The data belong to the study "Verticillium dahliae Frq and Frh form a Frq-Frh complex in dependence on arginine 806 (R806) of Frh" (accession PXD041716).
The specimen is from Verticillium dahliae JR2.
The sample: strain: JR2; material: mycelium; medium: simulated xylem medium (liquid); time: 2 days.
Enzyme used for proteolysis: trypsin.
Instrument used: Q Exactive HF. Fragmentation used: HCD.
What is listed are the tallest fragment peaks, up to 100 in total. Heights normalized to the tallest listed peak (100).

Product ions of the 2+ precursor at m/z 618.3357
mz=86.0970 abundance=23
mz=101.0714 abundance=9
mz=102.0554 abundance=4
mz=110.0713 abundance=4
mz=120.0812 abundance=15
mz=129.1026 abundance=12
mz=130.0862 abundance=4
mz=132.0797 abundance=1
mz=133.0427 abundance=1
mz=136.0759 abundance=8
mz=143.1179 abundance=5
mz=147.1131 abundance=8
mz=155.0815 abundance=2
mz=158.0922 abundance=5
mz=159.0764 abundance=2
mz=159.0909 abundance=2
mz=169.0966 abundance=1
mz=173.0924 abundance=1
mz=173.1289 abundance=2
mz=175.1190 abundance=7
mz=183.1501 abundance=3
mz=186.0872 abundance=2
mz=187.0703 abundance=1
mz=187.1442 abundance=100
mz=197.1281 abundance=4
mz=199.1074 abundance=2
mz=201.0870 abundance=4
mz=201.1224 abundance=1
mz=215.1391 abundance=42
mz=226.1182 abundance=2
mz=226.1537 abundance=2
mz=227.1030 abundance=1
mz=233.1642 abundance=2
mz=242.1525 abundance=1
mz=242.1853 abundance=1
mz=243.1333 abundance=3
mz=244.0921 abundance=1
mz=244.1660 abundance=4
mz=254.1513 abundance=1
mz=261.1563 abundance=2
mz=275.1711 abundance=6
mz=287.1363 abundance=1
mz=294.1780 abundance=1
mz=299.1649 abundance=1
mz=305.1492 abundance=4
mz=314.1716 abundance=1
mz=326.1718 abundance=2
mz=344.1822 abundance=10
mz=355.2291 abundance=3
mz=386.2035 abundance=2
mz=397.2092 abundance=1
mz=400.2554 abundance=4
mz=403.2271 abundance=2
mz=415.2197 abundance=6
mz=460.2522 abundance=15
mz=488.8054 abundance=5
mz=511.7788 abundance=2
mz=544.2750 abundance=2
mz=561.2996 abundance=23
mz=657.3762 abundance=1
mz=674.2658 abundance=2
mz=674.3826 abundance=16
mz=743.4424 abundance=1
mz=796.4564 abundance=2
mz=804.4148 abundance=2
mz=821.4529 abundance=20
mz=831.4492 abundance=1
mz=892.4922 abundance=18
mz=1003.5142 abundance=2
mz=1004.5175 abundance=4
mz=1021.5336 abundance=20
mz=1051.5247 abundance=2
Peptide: TLEAFLTGQGAK 99%
Modified residues: none; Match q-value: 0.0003; Protein's organism: Verticillium dahliae; Measured neutral mass: 1234.657 Da
Identified fragments: 187.14 is a(2); 215.14 is b(2); 561.30 is y(6); 86.10 is immonium L/I; 821.45 is y(8); 1021.53 is y(10); 892.49 is y(9); 674.38 is y(7); 120.08 is immonium F; 460.25 is y(5); 129.10 is y(1)-H2O; 344.18 is b(3); 101.07 is immonium Q; 147.11 is y(1); 415.22 is b(4); 275.17 is y(3); 158.09 is internal-GQ-CO; 102.06 is immonium E; 201.09 is internal-EA; 197.13 is b(2)-H2O; 130.09 is y(1)-NH3; 243.13 is internal-LE; 544.28 is b(5)-H2O; 1003.51 is y(10)-H2O; 386.20 is y(4)-NH3; 326.17 is b(3)-H2O; 403.23 is y(4); 159.08 is internal-TG; 186.09 is internal-GQ; 397.21 is b(4)-H2O; 201.12 is y(2)-NH3; 173.09 is internal-EA-CO; 287.14 is internal-TGQ; 314.17 is internal-LEA